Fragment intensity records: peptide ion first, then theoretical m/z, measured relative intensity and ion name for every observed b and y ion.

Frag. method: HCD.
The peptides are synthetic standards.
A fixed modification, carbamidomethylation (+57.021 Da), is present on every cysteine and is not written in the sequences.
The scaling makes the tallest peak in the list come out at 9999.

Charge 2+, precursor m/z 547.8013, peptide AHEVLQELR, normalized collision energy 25
(175.119 | 700) y1
(209.103 | 9901) b2
(288.203 | 700) y2
(338.146 | 4499) b3
(417.246 | 500) y3
(437.214 | 1999) b4
(512.283 | 5600) y8^2+
(545.304 | 1899) y4
(550.298 | 1100) b5
(658.388 | 3300) y5
(678.357 | 300) b6
(757.457 | 4299) y6
(807.400 | 400) b7
(886.499 | 9999) y7
(920.484 | 300) b8

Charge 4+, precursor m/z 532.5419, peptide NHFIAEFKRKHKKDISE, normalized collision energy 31
(148.060 | 9057) y1
(252.109 | 8300) b2
(348.177 | 189) y3
(360.200 | 377) y6^2+
(399.178 | 2452) b3
(423.586 | 944) y10^3+
(428.730 | 755) y7^2+
(470.258 | 566) b11^3+
(472.609 | 5849) y11^3+
(512.262 | 2264) b4
(515.623 | 566) y12^3+
(539.302 | 1132) y13^3+
(555.655 | 189) b13^3+
(570.828 | 377) y9^2+
(576.997 | 2264) y14^3+
(583.299 | 1321) b5
(591.298 | 377) y5
(593.997 | 1887) b14^3+
(626.019 | 9999) y15^3+
(631.692 | 3396) b15^3+
(634.875 | 2264) y10^2+
(636.354 | 1698) b10^2+
(660.702 | 5092) b16^3+
(671.706 | 944) y16^3+
(708.410 | 1887) y11^2+
(712.341 | 1698) b6
(719.393 | 755) y6
(772.931 | 1321) y12^2+
(808.449 | 2641) y13^2+
(864.991 | 2264) y14^2+

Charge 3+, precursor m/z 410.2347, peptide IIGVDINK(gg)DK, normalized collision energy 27
(147.113 | 3999) y1
(227.175 | 4399) b2
(262.140 | 2400) y2
(284.197 | 1000) b3
(383.265 | 500) b4
(423.719 | 1000) y6^2+
(473.254 | 800) y7^2+
(498.292 | 3401) b5
(504.278 | 5800) y3
(618.321 | 9398) y4
(731.405 | 3100) y5
(846.432 | 9999) y6
(945.500 | 1000) y7
(1002.521 | 1700) y8

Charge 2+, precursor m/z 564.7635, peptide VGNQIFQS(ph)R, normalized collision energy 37
(157.097 | 1864) b2
(175.119 | 9999) y1
(271.140 | 2713) b3
(309.126 | 170) y4^2+
(342.117 | 509) y2
(399.199 | 2374) b4
(512.283 | 509) b5
(617.244 | 2713) y4
(730.328 | 1526) y5
(1029.451 | 509) y8

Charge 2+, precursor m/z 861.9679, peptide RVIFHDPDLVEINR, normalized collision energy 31
(175.119 | 900) y1
(289.162 | 100) y2
(369.261 | 100) b3
(402.246 | 1000) y3
(490.751 | 400) b8^2+
(516.329 | 100) b4
(547.293 | 300) b9^2+
(596.827 | 300) b10^2+
(604.307 | 200) y10^2+
(630.357 | 200) y5
(653.388 | 500) b5
(661.349 | 800) b11^2+
(717.891 | 100) b12^2+
(743.441 | 3000) y6
(768.415 | 9999) b6
(774.912 | 200) b13^2+
(858.468 | 100) y7
(955.521 | 9799) y8
(980.495 | 1999) b8
(1070.548 | 300) y9
(1093.579 | 200) b9
(1192.647 | 200) b10
(1207.607 | 300) y10
(1321.690 | 500) b11
(1354.675 | 200) y11
(1467.759 | 200) y12
(1548.817 | 300) b13
(1566.828 | 300) y13

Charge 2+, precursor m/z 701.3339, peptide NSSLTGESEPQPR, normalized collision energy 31
(202.082 | 5600) b2
(272.172 | 1600) y2
(289.114 | 1300) b3
(357.182 | 300) y6^2+
(402.198 | 400) b4
(497.283 | 4699) y4
(500.738 | 300) y9^2+
(503.246 | 800) b5
(626.326 | 1300) y5
(713.358 | 3999) y6
(842.400 | 1899) y7
(899.422 | 8100) y8
(1000.469 | 9999) y9
(1113.553 | 2199) y10
(1200.585 | 2199) y11

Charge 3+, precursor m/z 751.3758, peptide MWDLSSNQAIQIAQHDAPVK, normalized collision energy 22
(318.127 | 3332) b2
(343.234 | 303) y3
(414.271 | 303) y4
(433.154 | 2727) b3
(546.238 | 757) b4
(633.270 | 454) b5
(645.862 | 152) y12^2+
(766.913 | 454) y14^2+
(810.429 | 2121) y15^2+
(853.945 | 5151) y16^2+
(865.453 | 454) y8
(910.487 | 2575) y17^2+
(968.000 | 9999) y18^2+
(978.537 | 152) y9
(1061.040 | 1666) y19^2+
(1106.595 | 152) y10

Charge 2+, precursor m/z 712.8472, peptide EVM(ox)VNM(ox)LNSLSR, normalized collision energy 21
(175.119 | 1100) y1
(229.118 | 700) b2
(262.151 | 3601) y2
(375.235 | 1300) y3
(376.154 | 3100) b3
(462.267 | 3100) y4
(475.222 | 1100) b4
(475.740 | 300) y8^2+
(525.274 | 500) y9^2+
(576.310 | 3601) y5
(589.265 | 300) b5
(598.792 | 9999) y10^2+
(648.326 | 500) y11^2+
(689.394 | 2900) y6
(736.300 | 600) b6
(836.429 | 2400) y7
(849.384 | 500) b7
(950.472 | 8500) y8
(963.427 | 300) b8
(1049.541 | 3999) y9
(1163.543 | 200) b10
(1196.576 | 1000) y10
(1250.576 | 100) b11